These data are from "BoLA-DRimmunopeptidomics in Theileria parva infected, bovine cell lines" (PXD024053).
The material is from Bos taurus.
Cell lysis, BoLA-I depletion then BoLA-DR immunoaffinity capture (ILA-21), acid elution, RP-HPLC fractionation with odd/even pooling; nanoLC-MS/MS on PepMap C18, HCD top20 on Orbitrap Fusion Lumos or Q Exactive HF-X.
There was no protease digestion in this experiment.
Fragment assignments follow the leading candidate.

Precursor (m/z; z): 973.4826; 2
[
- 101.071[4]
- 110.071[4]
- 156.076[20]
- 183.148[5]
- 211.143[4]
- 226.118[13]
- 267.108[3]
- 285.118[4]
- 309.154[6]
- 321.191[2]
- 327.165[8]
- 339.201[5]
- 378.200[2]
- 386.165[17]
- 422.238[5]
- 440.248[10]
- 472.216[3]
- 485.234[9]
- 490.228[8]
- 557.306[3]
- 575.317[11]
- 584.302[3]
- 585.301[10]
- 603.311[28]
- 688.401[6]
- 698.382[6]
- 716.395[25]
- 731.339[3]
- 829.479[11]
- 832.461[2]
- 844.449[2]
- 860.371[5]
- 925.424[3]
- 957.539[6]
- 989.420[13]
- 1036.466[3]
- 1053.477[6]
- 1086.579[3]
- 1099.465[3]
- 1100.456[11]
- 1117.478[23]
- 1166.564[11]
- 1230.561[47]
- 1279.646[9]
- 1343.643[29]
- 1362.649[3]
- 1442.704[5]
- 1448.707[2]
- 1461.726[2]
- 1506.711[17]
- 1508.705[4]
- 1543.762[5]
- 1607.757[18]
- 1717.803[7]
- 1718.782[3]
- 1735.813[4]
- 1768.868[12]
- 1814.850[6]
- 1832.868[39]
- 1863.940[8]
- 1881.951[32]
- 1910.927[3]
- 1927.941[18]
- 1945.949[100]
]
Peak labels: y1 at 156.076, y2 at 285.118, y3 at 386.165, y4 at 485.234, y5 at 584.302, y6 at 731.339, y7 at 860.371, y8 at 989.420, y9 at 1117.478, y10 at 1230.561, y11 at 1343.643, y12 at 1506.711, y13 at 1607.757, y14 at 1735.813, y15 at 1832.868, b2 at 211.143, b3 at 339.201, b4 at 440.248, b5 at 603.311, b6 at 716.395, b7 at 829.479, b8 at 957.539, b9 at 1086.579, b11 at 1362.649, b12 at 1461.726, y2-H2O at 267.108, y8-CH4SO at 925.424, y9-CH4SO at 1053.477, y9-H2O at 1099.465, y9-NH3 at 1100.456, y10-CH4SO at 1166.564, y11-CH4SO at 1279.646, y12-CH4SO at 1442.704, y14-H2O at 1717.803, y14-NH3 at 1718.782, y15-CH4SO at 1768.868, y15-H2O at 1814.850, b3-H2O at 321.191, b4-H2O at 422.238, b5-H2O at 585.301, b6-H2O at 698.382, b13-NH3 at 1543.762, a2 at 183.148, a5 at 575.317, a6 at 688.401, parent at 1945.949, int PQ at 226.118, int PQT-H2O at 309.154, int PQT at 327.165, int TYI at 378.200, int PQTY at 490.228, immonium Q at 101.071, immonium H at 110.071
Peptide call: LPQTYIIQEEM[+15.9949]VVTEH (secure)
Chemical formula: C86H136N20O29S
Calculated monoisotopic mass: 1944.9503 Da
Error: +0.2 ppm
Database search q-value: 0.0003
From protein: Integral membrane protein 2C (ITM2C, A2VDN0)
Protein's organism: Bos taurus
Order taken from the database: none